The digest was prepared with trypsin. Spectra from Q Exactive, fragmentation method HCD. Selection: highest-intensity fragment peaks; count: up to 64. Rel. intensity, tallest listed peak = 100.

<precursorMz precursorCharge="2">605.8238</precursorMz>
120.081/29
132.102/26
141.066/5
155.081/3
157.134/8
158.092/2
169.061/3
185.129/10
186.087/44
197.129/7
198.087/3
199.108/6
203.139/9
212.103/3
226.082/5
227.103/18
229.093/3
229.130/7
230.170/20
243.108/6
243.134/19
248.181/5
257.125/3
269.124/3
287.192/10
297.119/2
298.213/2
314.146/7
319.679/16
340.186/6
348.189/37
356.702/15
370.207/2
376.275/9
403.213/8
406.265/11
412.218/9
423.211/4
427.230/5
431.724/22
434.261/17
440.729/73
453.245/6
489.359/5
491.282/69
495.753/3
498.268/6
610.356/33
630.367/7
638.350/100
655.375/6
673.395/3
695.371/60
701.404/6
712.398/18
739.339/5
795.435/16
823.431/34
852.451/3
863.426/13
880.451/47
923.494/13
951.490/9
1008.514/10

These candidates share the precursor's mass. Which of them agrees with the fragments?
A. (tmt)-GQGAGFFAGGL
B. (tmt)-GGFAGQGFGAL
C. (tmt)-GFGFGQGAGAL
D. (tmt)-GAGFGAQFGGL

Option C, (tmt)-GFGFGQGAGAL.

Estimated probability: 0.99
Peak assignments: 132.102: y1 +L; 203.139: y2 +A; 287.192: b1 +(tmt)-G; 434.261: b2 +F; 491.282: b3 +G; 638.350: b4 +F; 695.371: b5 +G; 823.431: b6 +Q; 880.451: b7 +G; 951.490: b8 +A; 1008.514: b9 +G; 185.129: y2-H2O; 863.426: b7-NH3; 406.265: a2; 610.356: a4; 795.435: a6; 923.494: a8; 158.092: internal GQ-CO; 186.087: internal GQ; 243.108: internal GQG; 257.125: internal QGA; 314.146: internal GQGA; 120.081: Imm-F; 230.170: intact tag